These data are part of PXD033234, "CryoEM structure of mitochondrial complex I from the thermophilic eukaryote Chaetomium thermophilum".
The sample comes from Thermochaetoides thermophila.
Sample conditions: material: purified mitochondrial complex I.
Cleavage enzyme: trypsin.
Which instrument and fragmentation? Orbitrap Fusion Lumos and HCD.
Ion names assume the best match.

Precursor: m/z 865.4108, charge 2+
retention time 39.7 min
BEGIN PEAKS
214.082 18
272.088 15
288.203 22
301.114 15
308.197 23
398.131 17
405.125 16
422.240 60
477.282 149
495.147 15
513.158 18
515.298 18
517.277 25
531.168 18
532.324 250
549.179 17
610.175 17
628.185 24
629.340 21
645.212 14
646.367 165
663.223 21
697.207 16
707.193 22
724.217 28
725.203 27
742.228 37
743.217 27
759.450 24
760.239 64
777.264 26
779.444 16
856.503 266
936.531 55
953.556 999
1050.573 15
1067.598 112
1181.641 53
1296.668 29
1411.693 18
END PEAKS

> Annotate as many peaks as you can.
b3-H2O 214.082
y2 288.203
b4-H2O 301.114
internal PPI 308.197
internal SSDD 405.125
internal NPPI 422.240
y8 2+ 477.282
y4-NH3 515.298
b6-H2O 531.168
y4 532.324
b6 549.179
y5-NH3 629.340
b7-H2O 645.212
y5 646.367
b7 663.223
y6 759.450
b8-NH3 760.239
b8 777.264
y7 856.503
y8-NH3 936.531
y8 953.556
y9-NH3 1050.573
y9 1067.598
y10 1181.641
y11 1296.668
y12 1411.693

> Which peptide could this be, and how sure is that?
  GSSSDDNNPPINPFIR | almost certain

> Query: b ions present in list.
b6, b7 and b8.